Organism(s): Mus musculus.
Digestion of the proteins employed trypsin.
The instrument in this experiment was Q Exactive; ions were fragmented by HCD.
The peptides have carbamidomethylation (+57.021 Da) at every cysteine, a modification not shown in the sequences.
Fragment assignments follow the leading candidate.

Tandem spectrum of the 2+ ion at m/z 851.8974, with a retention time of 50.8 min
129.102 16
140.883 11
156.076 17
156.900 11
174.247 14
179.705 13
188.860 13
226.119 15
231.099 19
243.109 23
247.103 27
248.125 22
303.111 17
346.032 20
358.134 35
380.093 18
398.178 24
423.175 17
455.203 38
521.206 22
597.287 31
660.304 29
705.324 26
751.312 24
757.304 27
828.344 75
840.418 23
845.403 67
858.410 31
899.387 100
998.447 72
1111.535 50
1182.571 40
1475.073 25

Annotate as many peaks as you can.
y1 at 156.076, int. GGQ at 243.109, int. AAC at 303.111, b4 at 358.134, y4 at 398.178, y5 at 455.203, b5 at 521.206, b7 at 705.324, y8 at 757.304, y9 at 828.344, b9-NH3 at 858.410, y10 at 899.387, y11 at 998.447, y12 at 1111.535, y13 at 1182.571

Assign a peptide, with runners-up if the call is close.
1. DGGQYALVAACAAGGQGH (99%)